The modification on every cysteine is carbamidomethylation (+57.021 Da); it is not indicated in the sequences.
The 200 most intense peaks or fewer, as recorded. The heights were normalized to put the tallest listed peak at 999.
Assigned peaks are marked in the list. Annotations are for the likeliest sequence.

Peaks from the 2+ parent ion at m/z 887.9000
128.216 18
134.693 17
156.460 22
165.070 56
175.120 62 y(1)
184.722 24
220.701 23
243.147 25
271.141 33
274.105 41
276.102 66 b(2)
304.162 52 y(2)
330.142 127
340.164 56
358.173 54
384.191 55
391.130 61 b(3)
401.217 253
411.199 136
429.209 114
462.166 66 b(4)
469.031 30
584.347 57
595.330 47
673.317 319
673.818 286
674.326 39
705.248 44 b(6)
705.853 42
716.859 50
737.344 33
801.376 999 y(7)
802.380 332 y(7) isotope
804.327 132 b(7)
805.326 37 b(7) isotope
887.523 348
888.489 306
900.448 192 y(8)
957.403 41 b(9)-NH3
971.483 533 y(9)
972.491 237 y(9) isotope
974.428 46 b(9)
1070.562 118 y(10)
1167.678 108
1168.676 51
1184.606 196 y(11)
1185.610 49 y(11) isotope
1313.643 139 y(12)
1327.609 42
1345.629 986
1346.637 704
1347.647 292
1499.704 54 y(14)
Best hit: M[Oxidation]QDAENVAVPEAAEER (highly likely)
Error: +0.8 ppm
Matched intensity: 42%
Bond coverage: 10 of 15
From protein: Eukaryotic translation initiation factor 3 subunit B (EIF3B, P55884)
Location: 1-16
Neutral mass: 1773.785 Da
Order not fixed by the main ion series: M1-Q2, P10-E14

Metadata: Sample source (organism): Homo sapiens. Cleaved with trypsin. Ions fragmented via HCD.